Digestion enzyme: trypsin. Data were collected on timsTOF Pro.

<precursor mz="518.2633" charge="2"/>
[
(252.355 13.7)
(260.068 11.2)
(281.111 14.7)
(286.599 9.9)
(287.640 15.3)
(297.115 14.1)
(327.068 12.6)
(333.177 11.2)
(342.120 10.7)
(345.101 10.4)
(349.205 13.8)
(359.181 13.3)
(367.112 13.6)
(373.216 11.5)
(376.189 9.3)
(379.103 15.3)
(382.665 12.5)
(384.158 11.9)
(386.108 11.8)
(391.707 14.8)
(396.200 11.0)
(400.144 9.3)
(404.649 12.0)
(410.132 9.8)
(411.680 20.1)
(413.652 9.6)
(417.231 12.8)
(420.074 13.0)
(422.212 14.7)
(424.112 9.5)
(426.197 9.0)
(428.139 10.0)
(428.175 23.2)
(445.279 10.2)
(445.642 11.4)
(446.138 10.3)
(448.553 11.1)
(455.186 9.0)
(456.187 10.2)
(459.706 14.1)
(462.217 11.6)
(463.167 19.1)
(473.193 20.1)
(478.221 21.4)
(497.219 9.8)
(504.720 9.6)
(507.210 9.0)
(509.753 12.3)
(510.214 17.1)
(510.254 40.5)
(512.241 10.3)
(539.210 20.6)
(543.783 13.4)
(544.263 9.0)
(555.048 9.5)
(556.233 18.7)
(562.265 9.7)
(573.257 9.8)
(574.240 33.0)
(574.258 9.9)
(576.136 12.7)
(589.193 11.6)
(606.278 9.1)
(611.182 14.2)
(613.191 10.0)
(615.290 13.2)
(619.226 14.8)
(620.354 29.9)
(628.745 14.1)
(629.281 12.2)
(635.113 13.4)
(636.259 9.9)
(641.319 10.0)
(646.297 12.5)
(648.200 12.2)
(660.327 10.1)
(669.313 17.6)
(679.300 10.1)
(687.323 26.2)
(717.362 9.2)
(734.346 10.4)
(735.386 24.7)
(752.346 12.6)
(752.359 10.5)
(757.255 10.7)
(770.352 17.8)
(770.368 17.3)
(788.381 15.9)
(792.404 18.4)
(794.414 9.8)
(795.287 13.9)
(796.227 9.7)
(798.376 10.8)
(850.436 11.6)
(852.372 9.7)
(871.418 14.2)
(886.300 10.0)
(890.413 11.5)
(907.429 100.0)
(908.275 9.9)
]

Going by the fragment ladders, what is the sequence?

From precursor m/z 518.2633 and charge 2+, the neutral mass comes to 1034.512 Da.

In the y series, reading runs from the C-terminus and begins at water plus a proton (19.018):
y? 349.205: +330.187 = an open gap
y? 620.354: +271.149 = an open gap
y? 735.386: +115.032 = D
y? 792.404: +57.018 = G
y? 907.429: +115.025 = D
Spacing between the final y ion and MH+: 128.09 = K

b ladder from the N-terminus, baseline proton = 1.007:
b? 473.193: +472.186 = an open gap
b? 574.240: +101.047 = T
b? 687.323: +113.083 = L/I
b? 788.381: +101.058 = T
How far from the last b ion to MH+ minus water? 229.13 = a gap consistent with K + T

Across the two ladders, b 473.193 to the complement of y 620.354: 57.02 = G

Together the steps give KDGDGTLT[229.13], with each open stretch written as its mass. Read L as L or I.

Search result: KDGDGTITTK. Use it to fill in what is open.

TK accounts for the 229.13 gap (calc. 229.143).
The peptide's calculated mass is 1034.524 Da.

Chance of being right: 0.99
Ions assigned: int(DGDG) 345.101, y3 349.205, int(TITT) 417.231, b5-H2O 455.186, b5 473.193, parent-NH3^2 509.753, b6-H2O 556.233, b6 574.240, y6 620.354, b7-H2O 669.313, b7 687.323, y7-H2O 717.362, y7 735.386, b8-H2O 770.368, b8 788.381, y8 792.404, b9-H2O 871.418, y9-NH3 890.413, y9 907.429